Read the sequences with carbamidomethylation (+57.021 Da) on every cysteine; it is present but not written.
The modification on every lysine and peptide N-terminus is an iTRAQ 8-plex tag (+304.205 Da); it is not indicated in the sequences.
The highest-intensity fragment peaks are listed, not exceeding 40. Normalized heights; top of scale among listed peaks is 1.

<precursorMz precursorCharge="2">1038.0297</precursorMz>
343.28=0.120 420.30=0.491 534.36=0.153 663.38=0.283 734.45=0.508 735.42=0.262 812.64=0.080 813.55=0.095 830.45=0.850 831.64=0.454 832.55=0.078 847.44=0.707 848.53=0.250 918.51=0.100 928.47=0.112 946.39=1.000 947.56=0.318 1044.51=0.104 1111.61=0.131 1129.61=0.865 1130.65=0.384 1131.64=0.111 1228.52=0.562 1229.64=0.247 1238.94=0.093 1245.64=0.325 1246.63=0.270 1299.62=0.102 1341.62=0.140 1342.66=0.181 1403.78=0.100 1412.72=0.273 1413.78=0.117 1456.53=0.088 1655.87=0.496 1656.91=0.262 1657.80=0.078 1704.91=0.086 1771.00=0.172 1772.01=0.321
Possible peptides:
* DGGEALVSPDGTVTEAPR (98%)
Modifications: only the fixed ones
Mass error: -1.8 ppm
Share of listed intensity explained: 84%
Cleavages seen: 9 of 17
Measured neutral mass: 2074.045 Da
Order taken from the database: S8-D10, G11-T12, V13-E15, A16-R18
Peak labels: y3 (343.28) | b1 (420.30) | b3 (534.36) | b4 (663.38) | b5 (734.45) | b5 iso1 (735.42) | y8-H2O (812.64) | y8 (830.45) | y8 iso1 (831.64) | b6 (847.44) | b6 iso1 (848.53) | a7 (918.51) | y9-NH3 or b7-H2O (928.47) | b7 (946.39) | b7 iso1 (947.56) | y11-H2O (1111.61) | y11 (1129.61) | y12 (1228.52) | y12 iso1 (1229.64) | b10 (1245.64) | b10 iso1 (1246.63) | y13 (1341.62) | b12 (1403.78) | y14 (1412.72) | y14 iso1 (1413.78) | y17 (1655.87) | y17 iso1 (1656.91) | a15 (1704.91)

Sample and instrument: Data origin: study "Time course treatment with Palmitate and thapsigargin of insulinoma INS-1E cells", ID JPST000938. The sample was taken from Rattus rattus. The sample: material: INS-1E insulinoma cells; strain: INS-1E. The proteins had been digested by trypsin. Instrument and fragmentation method: LTQ Orbitrap Velos, CID. Expect fragment mass errors of up to 0.5 m/z.